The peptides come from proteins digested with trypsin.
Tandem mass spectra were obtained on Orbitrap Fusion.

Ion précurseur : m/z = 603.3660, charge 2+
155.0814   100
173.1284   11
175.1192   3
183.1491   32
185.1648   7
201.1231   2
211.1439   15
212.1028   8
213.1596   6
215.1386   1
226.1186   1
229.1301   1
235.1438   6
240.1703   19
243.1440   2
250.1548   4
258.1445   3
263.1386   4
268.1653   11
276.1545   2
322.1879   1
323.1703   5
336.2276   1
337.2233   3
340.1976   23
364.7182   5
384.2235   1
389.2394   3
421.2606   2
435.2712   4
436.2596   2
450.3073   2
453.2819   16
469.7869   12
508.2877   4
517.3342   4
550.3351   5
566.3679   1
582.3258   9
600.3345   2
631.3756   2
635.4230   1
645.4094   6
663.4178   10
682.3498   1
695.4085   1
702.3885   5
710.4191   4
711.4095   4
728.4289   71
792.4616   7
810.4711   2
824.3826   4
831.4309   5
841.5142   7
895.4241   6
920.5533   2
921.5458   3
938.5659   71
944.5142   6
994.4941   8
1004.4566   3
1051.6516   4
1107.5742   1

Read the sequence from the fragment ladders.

With a charge of 2+, the precursor at m/z 603.3660 amounts to 1204.717 Da as a neutral molecule.

We read the y series from the C-terminus, starting from water plus a proton (19.018):
y2 276.1545: +257.1367 = a gap that fits E + K, or R + T (order open)
y3 389.2394: +113.0849 = L/I
y4 517.3342: +128.0948 = K
y5 631.3756: +114.0414 = N
y6 728.4289: +97.0533 = P
y7 841.5142: +113.0853 = L/I
y8 938.5659: +97.0517 = P
y9 1051.6516: +113.0857 = L/I
Last y ion to MH+: 154.07 = a gap that fits G + P (order open)

The b series is read from the N-terminus and starts from a proton (1.007):
b2 155.0814: +154.0741 = a gap that fits G + P (order open)
b3 268.1653: +113.0839 = L/I

So far the sequence reads [154.0741 Da]LPLPNKL[257.1367 Da], with masses in place of the unread parts. Read L as L or I.

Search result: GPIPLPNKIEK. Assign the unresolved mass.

154.0741 Da is GP, whose residues add up to 154.074.
257.1367 Da is EK, whose residues add up to 257.138.
Total: 1204.718 Da calculated, 1204.717 Da from the precursor.

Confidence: 0.99
Explained peaks:
- 155.0814: b2
- 183.1491: internal-PI-CO
- 211.1439: internal-PI
- 212.1028: internal-PN
- 240.1703: a3
- 243.1440: internal-NK
- 250.1548: b3-H2O
- 258.1445: y2-H2O
- 268.1653: b3
- 276.1545: y2
- 340.1976: internal-PNK
- 364.7182: y6²⁺
- 389.2394: y3
- 421.2606: y7²⁺
- 453.2819: internal-LPNK
- 469.7869: y8²⁺
- 517.3342: y4
- 550.3351: internal-PLPNK
- 582.3258: internal-PNKIE
- 631.3756: y5
- 663.4178: internal-PLPNKI
- 710.4191: y6-H2O
- 711.4095: y6-NH3
- 728.4289: y6
- 841.5142: y7
- 920.5533: y8-H2O
- 921.5458: y8-NH3
- 938.5659: y8
- 1051.6516: y9
Looks chimeric with: VIVASNDGYLR (2+, m/z 603.83): y1 175.1192, b2 213.1596, y4 508.2877, y8 895.4241, y9 994.4941, y10 1107.5742